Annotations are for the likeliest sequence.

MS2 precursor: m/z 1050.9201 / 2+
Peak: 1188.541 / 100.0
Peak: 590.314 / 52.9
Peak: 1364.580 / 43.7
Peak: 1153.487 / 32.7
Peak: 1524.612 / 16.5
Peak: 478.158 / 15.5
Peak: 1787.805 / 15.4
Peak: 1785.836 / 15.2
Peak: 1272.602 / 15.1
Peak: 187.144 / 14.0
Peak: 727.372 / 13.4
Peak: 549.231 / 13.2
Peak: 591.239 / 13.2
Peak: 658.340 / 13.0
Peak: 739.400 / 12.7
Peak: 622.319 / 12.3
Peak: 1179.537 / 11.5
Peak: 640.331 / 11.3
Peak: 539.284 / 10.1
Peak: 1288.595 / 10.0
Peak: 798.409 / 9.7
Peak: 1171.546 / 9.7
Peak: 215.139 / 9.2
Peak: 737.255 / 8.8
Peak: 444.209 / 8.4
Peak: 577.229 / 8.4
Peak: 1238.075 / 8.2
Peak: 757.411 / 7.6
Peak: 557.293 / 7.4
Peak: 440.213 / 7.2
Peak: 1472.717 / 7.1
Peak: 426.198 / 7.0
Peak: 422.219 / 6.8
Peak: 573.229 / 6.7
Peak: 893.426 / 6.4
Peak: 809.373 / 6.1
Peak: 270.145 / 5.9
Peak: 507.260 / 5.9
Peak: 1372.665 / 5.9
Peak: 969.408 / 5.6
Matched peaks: 809.373 [y7], 969.408 [y8 +C(cam)], 1153.487 [y10 +PS], 1364.580 [y12 +PN], 1524.612 [y13 +C(cam)], 478.158 [b4], 577.229 [b5 +V], 737.255 [b6 +C(cam)], 549.231 [a5]
Matches: {"SGDW(diox)VC(cam)PNPSC(cam)GNMNFAR": 0.40}

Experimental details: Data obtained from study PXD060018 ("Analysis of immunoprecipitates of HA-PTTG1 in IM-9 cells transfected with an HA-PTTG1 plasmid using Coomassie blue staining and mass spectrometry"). Derived from Homo sapiens. Sample conditions: strain: IM-9; material: cells; genotype: overexpression of HA-PTTG1; treatment: anti-HA immunoprecipitation (bait HA-PTTG1); extract: anti-HA agarose immunoprecipitate, SDS-PAGE gel bands. Protease: trypsin. Instrument used: LTQ Orbitrap. Fragmentation used: HCD.